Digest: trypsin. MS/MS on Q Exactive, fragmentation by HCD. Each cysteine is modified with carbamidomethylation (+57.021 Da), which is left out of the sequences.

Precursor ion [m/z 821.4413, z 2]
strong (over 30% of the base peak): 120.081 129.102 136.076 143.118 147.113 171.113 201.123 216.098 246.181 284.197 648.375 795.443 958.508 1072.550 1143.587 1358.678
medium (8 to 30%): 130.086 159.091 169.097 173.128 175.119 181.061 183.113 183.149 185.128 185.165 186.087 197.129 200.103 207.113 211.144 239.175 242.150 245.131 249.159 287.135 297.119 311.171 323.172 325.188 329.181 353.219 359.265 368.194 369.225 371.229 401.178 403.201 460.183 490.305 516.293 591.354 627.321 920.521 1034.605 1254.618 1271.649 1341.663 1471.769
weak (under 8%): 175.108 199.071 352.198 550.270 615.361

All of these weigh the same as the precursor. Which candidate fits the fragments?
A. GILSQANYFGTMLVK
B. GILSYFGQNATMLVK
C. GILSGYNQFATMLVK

Selected: A, GILSQANYFGTMLVK. Number of matched b and y ions: 16 for A, 11 for B and 11 for C.

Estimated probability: 99%
Peak assignments: {"immonium F": 120.081, "y1-18": 129.102, "y1-17": 130.086, "immonium Y": 136.076, "a2": 143.118, "y1": 147.113, "b2": 171.113, "int LS-28": 173.128, "int LS-18": 183.113, "int AN": 186.087, "int QA": 200.103, "int LS": 201.123, "int SQ": 216.098, "int ML": 245.131, "y2": 246.181, "b3": 284.197, "int SQA": 287.135, "int LSQ-18": 311.171, "int LSQ": 329.181, "b4-18": 353.219, "y3": 359.265, "b4": 371.229, "int SQAN": 401.178, "int GTML": 403.201, "y4": 490.305, "y5": 591.354, "y11-18^2": 627.321, "y6": 648.375, "y7": 795.443, "y8": 958.508, "y9": 1072.550, "y10": 1143.587, "y11-17": 1254.618, "y11": 1271.649, "y12-17": 1341.663, "y12": 1358.678, "y13": 1471.769}